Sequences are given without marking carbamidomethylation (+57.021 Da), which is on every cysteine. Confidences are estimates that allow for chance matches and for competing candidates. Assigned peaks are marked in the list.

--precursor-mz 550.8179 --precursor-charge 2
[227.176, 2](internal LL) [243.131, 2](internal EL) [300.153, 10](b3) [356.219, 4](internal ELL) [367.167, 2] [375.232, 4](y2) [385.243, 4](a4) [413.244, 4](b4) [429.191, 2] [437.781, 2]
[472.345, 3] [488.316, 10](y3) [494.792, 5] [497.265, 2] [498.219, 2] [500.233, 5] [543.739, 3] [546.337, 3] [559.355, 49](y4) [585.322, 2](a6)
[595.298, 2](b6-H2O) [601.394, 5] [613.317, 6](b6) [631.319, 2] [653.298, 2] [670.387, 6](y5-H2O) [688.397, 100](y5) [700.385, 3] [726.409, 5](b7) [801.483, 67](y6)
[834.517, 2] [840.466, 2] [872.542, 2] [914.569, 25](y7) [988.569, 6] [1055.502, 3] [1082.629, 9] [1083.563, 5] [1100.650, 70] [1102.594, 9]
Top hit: GELLEAIK[+72.0211]R
Probability correct: 0.75

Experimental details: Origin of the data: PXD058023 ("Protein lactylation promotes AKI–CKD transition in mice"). Organism: Mus musculus. Sample conditions: material: kidney. Proteins were cut into peptides with trypsin. Note that the instrument was timsTOF Pro. The peak lists were processed by MaxQuant, which moves fragments of known charge to their 1+ m/z.